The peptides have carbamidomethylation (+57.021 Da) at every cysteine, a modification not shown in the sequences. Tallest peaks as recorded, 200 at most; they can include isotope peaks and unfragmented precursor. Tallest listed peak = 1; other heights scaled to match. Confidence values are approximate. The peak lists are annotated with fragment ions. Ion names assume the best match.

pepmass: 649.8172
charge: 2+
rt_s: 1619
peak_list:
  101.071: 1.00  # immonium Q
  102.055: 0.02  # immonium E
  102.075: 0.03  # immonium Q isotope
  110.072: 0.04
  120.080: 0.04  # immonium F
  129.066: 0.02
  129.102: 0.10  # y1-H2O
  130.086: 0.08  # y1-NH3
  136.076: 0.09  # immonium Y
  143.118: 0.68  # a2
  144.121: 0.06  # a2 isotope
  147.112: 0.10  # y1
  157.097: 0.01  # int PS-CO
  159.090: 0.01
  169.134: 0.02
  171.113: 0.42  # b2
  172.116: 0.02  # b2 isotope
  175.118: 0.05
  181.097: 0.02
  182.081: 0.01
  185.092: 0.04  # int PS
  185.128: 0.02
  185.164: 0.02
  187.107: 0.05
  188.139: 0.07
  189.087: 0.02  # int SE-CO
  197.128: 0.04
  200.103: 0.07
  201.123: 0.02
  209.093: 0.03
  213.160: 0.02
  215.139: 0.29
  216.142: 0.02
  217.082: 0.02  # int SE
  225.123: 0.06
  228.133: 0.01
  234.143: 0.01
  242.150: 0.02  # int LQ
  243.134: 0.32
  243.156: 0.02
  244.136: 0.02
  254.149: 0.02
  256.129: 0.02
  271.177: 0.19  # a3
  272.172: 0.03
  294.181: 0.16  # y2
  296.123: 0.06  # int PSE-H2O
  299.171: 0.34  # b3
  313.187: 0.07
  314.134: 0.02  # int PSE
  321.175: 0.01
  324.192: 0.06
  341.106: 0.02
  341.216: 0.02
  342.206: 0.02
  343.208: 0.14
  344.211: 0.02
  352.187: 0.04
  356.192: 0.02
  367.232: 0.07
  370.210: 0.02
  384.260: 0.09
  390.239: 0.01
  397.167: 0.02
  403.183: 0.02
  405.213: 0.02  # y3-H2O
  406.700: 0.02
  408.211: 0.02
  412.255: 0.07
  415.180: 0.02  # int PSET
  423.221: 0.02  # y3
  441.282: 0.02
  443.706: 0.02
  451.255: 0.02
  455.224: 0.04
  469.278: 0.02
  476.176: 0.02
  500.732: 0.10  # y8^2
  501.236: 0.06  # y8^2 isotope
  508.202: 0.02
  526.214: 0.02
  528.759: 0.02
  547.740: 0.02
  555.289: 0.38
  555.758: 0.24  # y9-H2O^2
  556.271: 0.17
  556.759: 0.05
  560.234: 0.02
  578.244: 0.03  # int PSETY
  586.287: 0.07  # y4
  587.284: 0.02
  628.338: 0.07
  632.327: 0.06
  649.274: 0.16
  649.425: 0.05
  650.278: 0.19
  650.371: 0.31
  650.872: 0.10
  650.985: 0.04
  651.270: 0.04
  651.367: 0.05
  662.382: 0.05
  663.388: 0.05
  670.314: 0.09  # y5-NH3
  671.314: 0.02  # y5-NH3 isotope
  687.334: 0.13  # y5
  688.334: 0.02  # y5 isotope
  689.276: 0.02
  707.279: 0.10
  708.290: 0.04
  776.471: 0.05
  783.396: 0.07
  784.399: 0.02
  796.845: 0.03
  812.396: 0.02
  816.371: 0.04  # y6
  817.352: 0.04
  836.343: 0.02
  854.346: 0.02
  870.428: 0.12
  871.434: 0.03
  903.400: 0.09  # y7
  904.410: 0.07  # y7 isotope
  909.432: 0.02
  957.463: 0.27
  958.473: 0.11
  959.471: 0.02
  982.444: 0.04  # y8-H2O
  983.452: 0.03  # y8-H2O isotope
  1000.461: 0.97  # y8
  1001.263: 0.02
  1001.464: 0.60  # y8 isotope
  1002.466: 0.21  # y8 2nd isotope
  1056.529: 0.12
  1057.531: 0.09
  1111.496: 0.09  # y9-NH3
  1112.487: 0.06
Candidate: GLQPSETYEFK (0.99)
Modified residues: none
Explained intensity: 54%
Bonds covered: 9 of 10
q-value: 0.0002
Protein match: Neuroglian (NEZAVI_LOCUS4484, A0A9P0EAJ8)
Protein positions: 1078-1088
Neutral mass: 1297.620 Da
Order not fixed by the main ion series: G1-L2

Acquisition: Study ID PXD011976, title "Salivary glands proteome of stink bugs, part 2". Organism(s): Nezara viridula. Experimental condition: material: salivary glands; sex and stage: mature female; extract: soluble protein extract, trypsin digest. The digestion used trypsin. The data come from Q Exactive Plus.